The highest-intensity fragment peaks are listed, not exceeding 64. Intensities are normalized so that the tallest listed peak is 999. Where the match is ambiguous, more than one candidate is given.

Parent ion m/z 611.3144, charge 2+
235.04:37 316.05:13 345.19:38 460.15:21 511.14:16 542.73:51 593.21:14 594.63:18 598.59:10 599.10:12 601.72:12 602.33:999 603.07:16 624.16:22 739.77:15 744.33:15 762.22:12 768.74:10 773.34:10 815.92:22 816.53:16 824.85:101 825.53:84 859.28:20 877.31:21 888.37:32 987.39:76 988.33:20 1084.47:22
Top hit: HPVDVVDDLGR
ID confidence: 0.99
Theoretical neutral mass: 1220.6149 Da; Explained intensity: 78%; Bond coverage: 5 of 10; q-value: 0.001; Source protein: Phenylalanine--tRNA ligase beta subunit (pheT, Q9HMK3); Residues: 340-350; Species: Halobacterium salinarum
Marked peaks:
* 235.04 = b2
* 316.05 = b3-H2O
* 345.19 = y3
* 460.15 = y4
* 542.73 = y10²⁺
* 602.33 = prec-H2O²⁺
* 744.33 = b7-H2O
* 859.28 = b8-H2O
* 877.31 = b8
* 888.37 = y8
* 987.39 = y9
* 988.33 = y9 13C
* 1084.47 = y10

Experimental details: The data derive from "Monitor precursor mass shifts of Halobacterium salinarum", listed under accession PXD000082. Organisms in this study: Halobacterium salinarum and Homo sapiens. Cells lysed; gas vesicles removed by flotation and ultracentrifugation (GV-depleted lysate); proteins trypsin-digested, C18 spin-column cleanup; LC-MS/MS on LTQ-Orbitrap XL, SEQUEST search. The sample: strain: NRC-1; material: gas vesicle-depleted cell lysate; medium: complex Halobacterium medium with trace metals (CM+). Cleavage enzyme: trypsin. How were the ions fragmented? By CID. Fragment tolerance: 0.5 m/z.